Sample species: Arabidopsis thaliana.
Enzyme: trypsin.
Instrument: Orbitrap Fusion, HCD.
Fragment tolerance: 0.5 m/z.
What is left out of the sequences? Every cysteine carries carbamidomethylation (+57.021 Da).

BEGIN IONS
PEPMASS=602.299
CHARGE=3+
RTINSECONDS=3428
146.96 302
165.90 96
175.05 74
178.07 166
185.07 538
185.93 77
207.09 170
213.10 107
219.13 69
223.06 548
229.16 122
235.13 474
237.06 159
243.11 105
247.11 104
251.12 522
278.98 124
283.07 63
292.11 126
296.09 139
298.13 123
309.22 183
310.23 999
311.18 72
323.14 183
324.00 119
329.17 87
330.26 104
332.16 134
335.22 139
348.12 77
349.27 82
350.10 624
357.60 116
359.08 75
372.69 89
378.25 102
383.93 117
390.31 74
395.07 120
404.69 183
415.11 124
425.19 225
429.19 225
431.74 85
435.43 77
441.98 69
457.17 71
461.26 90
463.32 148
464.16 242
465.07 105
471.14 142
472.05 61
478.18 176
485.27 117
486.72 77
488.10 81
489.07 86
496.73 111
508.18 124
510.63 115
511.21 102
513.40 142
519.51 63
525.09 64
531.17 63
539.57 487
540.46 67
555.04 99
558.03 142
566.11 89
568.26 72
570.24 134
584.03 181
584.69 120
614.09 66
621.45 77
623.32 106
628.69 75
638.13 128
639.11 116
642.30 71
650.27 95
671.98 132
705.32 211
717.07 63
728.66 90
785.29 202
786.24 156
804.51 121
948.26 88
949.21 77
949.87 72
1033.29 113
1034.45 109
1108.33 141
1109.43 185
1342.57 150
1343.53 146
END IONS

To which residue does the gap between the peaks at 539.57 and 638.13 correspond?
The step is 98.56; valine (V) has residue mass 99.07 and matches it.

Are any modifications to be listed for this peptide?
No modification to report.

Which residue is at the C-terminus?
Lysine, K.

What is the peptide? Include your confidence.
{"LVHLPHCYFVNDYK": "confident, 99%"}

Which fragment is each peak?
310.23 is y2 | 350.10 is b3 | 185.07 is a2 | 539.57 is y4 | 146.96 is y1 | 425.19 is y3 | 429.19 is b7 2+ | 785.29 is y6 | 1342.57 is y10 | 463.32 is b4 | 1343.53 is y10 isotope | 1108.33 is y8 | 332.16 is b3-H2O | 671.98 is y10 2+ | 638.13 is y5 | 292.11 is y2-H2O | 510.63 is b8 2+ | 213.10 is b2 or y3 2+ | 623.32 is y9 2+ | 555.04 is y8 2+ | 728.66 is y11 2+ | 948.26 is y7 | 349.27 is b6 2+ | 540.46 is y4 isotope